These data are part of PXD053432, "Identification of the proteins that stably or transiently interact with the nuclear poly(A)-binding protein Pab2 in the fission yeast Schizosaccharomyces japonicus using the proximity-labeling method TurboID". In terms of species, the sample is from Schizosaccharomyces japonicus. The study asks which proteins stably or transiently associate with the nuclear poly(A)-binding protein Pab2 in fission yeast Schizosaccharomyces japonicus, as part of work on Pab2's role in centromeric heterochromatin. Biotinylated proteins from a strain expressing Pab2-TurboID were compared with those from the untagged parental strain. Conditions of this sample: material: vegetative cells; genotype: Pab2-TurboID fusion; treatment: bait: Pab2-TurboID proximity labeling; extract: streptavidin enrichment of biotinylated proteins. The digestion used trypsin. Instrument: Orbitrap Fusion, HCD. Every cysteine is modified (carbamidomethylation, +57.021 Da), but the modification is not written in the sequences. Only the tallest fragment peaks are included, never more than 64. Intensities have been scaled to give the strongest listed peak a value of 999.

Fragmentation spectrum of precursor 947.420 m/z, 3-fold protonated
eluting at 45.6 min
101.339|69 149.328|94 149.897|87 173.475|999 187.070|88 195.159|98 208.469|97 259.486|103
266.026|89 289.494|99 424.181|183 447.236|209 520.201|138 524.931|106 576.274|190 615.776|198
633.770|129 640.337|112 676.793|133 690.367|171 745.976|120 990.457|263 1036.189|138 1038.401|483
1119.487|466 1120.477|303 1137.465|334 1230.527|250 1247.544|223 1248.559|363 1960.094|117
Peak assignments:
447.236  y3 +NWK
576.274  y4 +E
990.457  y8
1119.487  y9 +E
1247.544  y10 +Q
187.070  b2 +DA
1038.401  b9
1137.465  b10 +V
676.793  b12 2+ +QS
1230.527  y10-NH3
615.776  y10-NH3 2+
Assignment: DATDKNDDYVQSQIQEDDALENWK (highly likely)
Modified residues: none
Formula: C119H178N32O49
Theoretical neutral mass: 2839.2420 Da
Bonds covered: 9 of 23
From protein: U4/U6 X U5 tri-snRNP complex subunit Snu66 (snu66, B6K6U4)
Protein positions: 41-64
Species: Schizosaccharomyces japonicus
Residues the ladder does not order: D1-A2, T3-Y9, Q11-S12, Q13-I14, D17-L20, N22-K24